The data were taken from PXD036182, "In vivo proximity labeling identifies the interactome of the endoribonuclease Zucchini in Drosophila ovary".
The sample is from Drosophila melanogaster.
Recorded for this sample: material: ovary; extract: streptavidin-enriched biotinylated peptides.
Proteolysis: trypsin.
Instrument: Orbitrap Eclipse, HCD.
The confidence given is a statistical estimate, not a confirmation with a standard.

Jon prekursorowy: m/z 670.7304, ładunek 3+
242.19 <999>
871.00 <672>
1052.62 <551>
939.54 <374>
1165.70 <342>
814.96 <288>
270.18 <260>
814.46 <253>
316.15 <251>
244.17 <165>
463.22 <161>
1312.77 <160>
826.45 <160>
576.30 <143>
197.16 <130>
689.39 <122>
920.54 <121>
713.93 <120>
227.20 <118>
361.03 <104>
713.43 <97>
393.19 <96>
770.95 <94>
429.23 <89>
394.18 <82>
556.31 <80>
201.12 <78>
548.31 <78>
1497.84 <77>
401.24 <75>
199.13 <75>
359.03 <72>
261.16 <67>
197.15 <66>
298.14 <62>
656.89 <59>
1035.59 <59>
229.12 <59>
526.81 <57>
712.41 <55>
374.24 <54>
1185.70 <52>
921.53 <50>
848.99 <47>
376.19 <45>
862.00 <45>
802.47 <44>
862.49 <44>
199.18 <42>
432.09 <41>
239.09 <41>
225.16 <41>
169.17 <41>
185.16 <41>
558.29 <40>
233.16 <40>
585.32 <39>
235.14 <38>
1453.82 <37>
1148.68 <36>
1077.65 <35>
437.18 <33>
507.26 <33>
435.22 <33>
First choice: [Carbamidomethyl]-LVLSDLFIIINRPNTPK (80%)
Measured neutral mass: 2009.169 Da
Explained peaks: 244.17 = y2, 556.31 = y5, 712.41 = y6, 826.45 = y7, 939.54 = y8, 1052.62 = y9, 526.81 = y9²⁺, 1165.70 = y10, 1312.77 = y11, 656.89 = y11²⁺, 713.43 = y12²⁺, 770.95 = y13²⁺, 814.46 = y14²⁺, 871.00 = y15²⁺, 920.54 = y16²⁺, 270.18 = b2, 585.32 = b5, 921.53 = y8-H2O, 1035.59 = y9-NH3, 1148.68 = y10-NH3, 862.00 = y15-H2O²⁺, 862.49 = y15-NH3²⁺, 242.19 = a2, 201.12 = LS internal, 229.12 = DL internal, 233.16 = LF-CO internal, 261.16 = LF internal, 298.14 = LSD-H2O internal, 316.15 = LSD internal, 374.24 = LFI internal, 376.19 = DLF internal, 429.23 = LSDL internal, 463.22 = SDLF internal, 713.93 = y12²⁺+i, 814.96 = y14²⁺+i